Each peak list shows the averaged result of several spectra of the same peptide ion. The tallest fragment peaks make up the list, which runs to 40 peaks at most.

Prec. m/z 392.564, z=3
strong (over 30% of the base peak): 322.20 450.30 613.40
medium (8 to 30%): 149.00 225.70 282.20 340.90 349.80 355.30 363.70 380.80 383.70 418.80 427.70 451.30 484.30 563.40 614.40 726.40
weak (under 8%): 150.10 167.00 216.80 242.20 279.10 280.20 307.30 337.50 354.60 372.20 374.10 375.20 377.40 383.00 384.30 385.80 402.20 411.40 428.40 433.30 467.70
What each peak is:
ion	m/z
y3^2+	225.70
b2	242.20
y4^2+	282.20
b5^2+	307.30
y2	322.20
b3	355.30
b6^2+	363.70
y6-18^2+	402.20
y6^2+	411.40
b7-18^2+	418.80
b7^2+	427.70
y3-17	433.30
y3	450.30
y3 M+1	451.30
y7^2+	467.70
b4	484.30
y4	563.40
b5	613.40
b5 M+1	614.40
b6	726.40
Peptide: KLIEELQFR (0.99)
PTMs: none
Calculated monoisotopic mass: 1174.6710 Da
Protein's organism: Schizosaccharomyces pombe
Order taken from the database: K1-L2, F8-R9

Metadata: Source species: Schizosaccharomyces pombe. Fragmentation by CID. The fragment scans are low resolution (about ±0.5 m/z).